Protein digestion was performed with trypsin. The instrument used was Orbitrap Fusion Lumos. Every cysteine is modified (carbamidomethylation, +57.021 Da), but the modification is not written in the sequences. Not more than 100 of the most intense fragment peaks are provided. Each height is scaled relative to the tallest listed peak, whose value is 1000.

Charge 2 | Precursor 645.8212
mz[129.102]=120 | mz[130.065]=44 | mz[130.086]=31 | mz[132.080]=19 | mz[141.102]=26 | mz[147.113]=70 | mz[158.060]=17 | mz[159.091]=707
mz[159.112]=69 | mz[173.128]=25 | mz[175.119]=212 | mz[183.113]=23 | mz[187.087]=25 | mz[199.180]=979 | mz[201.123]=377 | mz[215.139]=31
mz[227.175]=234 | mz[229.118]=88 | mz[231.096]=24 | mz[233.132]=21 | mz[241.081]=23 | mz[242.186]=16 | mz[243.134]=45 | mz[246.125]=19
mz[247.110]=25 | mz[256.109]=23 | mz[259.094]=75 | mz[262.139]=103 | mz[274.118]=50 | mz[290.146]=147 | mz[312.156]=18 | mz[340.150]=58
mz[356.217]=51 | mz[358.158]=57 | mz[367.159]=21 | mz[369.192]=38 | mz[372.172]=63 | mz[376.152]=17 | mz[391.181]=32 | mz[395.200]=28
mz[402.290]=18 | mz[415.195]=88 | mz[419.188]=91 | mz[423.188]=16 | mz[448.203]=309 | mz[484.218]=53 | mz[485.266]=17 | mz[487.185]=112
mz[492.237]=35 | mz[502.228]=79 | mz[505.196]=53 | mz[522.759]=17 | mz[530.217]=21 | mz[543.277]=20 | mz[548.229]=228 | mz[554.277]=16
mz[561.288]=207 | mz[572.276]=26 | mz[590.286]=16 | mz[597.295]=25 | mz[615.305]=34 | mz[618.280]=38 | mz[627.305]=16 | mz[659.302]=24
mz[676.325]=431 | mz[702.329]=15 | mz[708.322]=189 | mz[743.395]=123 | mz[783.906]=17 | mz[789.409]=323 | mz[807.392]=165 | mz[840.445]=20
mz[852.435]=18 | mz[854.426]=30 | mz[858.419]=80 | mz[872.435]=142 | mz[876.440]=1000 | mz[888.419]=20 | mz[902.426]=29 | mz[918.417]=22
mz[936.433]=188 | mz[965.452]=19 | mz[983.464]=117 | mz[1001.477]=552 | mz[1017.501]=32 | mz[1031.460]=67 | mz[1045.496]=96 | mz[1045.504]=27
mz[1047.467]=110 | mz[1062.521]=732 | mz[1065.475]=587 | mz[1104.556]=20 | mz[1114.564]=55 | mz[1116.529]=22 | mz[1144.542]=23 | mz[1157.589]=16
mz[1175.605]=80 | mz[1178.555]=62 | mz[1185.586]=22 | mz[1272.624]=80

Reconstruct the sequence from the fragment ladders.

Neutral mass 1289.628 Da (precursor m/z 645.8212, 2+).

With water plus a proton (19.018) as the starting point, the y ladder from the C-terminus reads:
y1 175.119: +156.101 = R
y2 290.146: +115.027 = D
y3 419.188: +129.042 = E
y4 548.229: +129.041 = E
y5 676.325: +128.096 = K
y6 789.409: +113.084 = L/I
y7 876.440: +87.031 = S
y8 1062.521: +186.081 = W
y9 1175.605: +113.084 = L/I
Between the last y ion and the whole peptide (MH+): 115.03 = D

Reading the b ions from the N-terminus, with a proton (1.007) as the start:
b2 229.118: +228.111 = a mass that would fit D + L/I, or E + V, or M + P
b3 415.195: +186.077 = W
b4 502.228: +87.033 = S

Spectrum assigned to DLWSLKEEDR (calc. 1289.625 Da). The masses do not tell L from I, so that choice is not read from the ladders.

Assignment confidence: 99%
Peak assignments:
m/z 159.09: imm. W
m/z 175.12: y1+
m/z 201.12: a2+
m/z 229.12: b2+
m/z 231.10: internal-EE-CO
m/z 241.08: internal-EE-H2O
m/z 242.19: internal-LK
m/z 246.13: internal-WS-CO
m/z 256.11: internal-WS-H2O
m/z 259.09: internal-EE
m/z 274.12: internal-WS
m/z 290.15: y2+
m/z 415.20: b3+
m/z 419.19: y3+
m/z 484.22: b4-H2O+
m/z 502.23: b4+
m/z 522.76: y8-H2O++
m/z 530.22: y4-H2O+
m/z 548.23: y4+
m/z 659.30: y5-NH3+
m/z 676.33: y5+
m/z 789.41: y6+
m/z 876.44: y7+
m/z 1045.50: y8-NH3+
m/z 1062.52: y8+
m/z 1157.59: y9-H2O+
m/z 1175.61: y9+